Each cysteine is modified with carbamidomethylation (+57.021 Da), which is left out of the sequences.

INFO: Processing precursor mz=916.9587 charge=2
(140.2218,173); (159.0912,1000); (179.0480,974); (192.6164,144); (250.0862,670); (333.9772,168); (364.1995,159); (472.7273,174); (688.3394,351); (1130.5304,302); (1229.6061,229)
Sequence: GRPVYDGQAWVLAAVAC
Match probability: 90%
Modifications: only the fixed ones; Molecular formula: C82H125N23O23S; Monoisotopic mass: 1831.9039 Da; Share of listed intensity explained: 85%; Bond coverage: 6 of 16; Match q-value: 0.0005; Protein: Protein 4.2 (EPB42, P16452); Location: 260-276; Neutral mass: 1831.903 Da; Cleavage: one end was not made by the enzyme; Residues whose order the peaks leave open: G1-D6, G7-A9, L12-V15
Peak labels: 179.05 is y1, 250.09 is y2, 688.34 is b6, 472.73 is b9++, 1130.53 is b10, 1229.61 is b11, 159.09 is imm(W)

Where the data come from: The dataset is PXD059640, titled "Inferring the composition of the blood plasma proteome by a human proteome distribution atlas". Species of origin: Homo sapiens. The protease used was trypsin. For these measurements the instrument was Q Exactive and fragmentation was done by HCD.